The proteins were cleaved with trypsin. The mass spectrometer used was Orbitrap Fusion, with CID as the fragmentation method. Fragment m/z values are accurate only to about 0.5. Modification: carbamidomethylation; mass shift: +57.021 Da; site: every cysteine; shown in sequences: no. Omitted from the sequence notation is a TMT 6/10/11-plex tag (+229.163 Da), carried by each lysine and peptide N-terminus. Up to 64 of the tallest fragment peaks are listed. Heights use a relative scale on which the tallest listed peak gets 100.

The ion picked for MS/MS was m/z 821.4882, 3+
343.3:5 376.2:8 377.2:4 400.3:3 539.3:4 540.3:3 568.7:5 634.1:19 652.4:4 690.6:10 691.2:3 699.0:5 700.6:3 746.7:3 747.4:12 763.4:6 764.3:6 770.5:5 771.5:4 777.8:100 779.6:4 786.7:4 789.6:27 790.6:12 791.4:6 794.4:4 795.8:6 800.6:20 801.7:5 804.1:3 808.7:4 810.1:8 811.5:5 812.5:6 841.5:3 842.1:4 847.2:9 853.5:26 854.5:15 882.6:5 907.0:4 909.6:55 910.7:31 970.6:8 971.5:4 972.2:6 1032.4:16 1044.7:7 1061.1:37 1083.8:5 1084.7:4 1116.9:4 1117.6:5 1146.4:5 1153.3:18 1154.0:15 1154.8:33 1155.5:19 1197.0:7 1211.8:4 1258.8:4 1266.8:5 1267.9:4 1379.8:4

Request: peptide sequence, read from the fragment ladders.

The 3+ precursor at m/z 821.4882 corresponds to a neutral mass of 2461.443 Da.

y series, C-terminal residue first, counted from water plus a proton (19.018):
y1 376.2: +357.2 = K(+229.16)
y2 539.3: +163.1 = Y
y3 652.4: +113.1 = L/I
y4 812.5: +160.1 = C(+57.02)
y5 909.6: +97.1 = P
y6 1266.8: +357.2 = K(+229.16)
y7 1379.8: +113.0 = L/I
Delta (MH+ - last y): 1082.7 = a gap (residues unknown)

b series, reading in from the N-terminus, initial value a proton (1.007):
b1 343.3: +342.3 = L/I with the terminal +229.16
b2 400.3: +57.0 = G
b(n) 770.5: +370.2 = a gap (residues unknown)
b(n) 841.5: +71.0 = A
b(n) 970.6: +129.1 = E
b(n) 1083.8: +113.2 = L/I

These singly charged ions give only part of the sequence: LG[gap 370.2]AELLKPCLYK. Each L may be isoleucine.

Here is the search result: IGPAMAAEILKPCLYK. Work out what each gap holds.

- PAMA: calculated 370.167, observed 370.2
Peptide mass: 2461.441 Da (calculated).

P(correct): 0.99
Interpreted peaks: 343.3 = b1, 376.2 = y1, 400.3 = b2, 539.3 = y2, 634.1 = y6²⁺, 652.4 = y3, 690.6 = y7²⁺, 747.4 = y8²⁺, 770.5 = b6, 777.8 = b11²⁺, 811.5 = y9²⁺, 812.5 = y4, 841.5 = b7, 847.2 = y10²⁺, 882.6 = y11²⁺, 909.6 = y5, 910.7 = y5 isotope, 970.6 = b8, 971.5 = b8 isotope, 1032.4 = y14²⁺, 1083.8 = b9, 1084.7 = b9 isotope, 1266.8 = y6, 1267.9 = y6 isotope, 1379.8 = y7